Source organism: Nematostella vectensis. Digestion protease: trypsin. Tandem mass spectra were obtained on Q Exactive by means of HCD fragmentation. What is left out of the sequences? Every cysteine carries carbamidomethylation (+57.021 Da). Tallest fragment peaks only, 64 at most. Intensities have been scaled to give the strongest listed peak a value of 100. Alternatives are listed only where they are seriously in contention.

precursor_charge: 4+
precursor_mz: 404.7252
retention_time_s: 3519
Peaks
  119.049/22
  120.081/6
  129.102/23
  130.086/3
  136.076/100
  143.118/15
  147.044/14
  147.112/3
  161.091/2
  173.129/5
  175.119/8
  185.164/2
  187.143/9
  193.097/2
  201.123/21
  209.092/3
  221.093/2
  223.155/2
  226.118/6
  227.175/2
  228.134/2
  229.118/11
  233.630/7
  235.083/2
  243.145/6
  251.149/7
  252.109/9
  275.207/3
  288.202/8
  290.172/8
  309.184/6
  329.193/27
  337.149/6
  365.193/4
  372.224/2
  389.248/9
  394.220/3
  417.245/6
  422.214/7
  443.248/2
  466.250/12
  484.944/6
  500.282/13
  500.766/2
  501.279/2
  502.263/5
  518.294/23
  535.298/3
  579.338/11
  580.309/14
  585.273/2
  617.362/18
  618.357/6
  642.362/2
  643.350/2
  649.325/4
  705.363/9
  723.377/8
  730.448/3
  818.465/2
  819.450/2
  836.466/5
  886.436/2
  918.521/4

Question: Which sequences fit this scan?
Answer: YGINHITSLVENKK, confident

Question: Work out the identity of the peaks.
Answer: 136.076 is Y immonium, 129.102 is y1-H2O+, 518.294 is y4+, 617.362 is y5+, 500.282 is y4-H2O+, 389.248 is y3+, 422.214 is internal-GINH, 484.944 is y13+++, 309.184 is y5++, 918.521 is y8+, 365.193 is internal-INH, 147.112 is y1+, 730.448 is y6+, 275.207 is y2+, 130.086 is y1-NH3+, 886.436 is b8+, 372.224 is y3-NH3+, 221.093 is b2+, 585.273 is b5+, 193.097 is a2+

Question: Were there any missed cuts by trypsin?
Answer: 1, namely after K13.

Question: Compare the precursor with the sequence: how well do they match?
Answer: Calculation gives m/z 404.7255, hence an error of -0.8 ppm.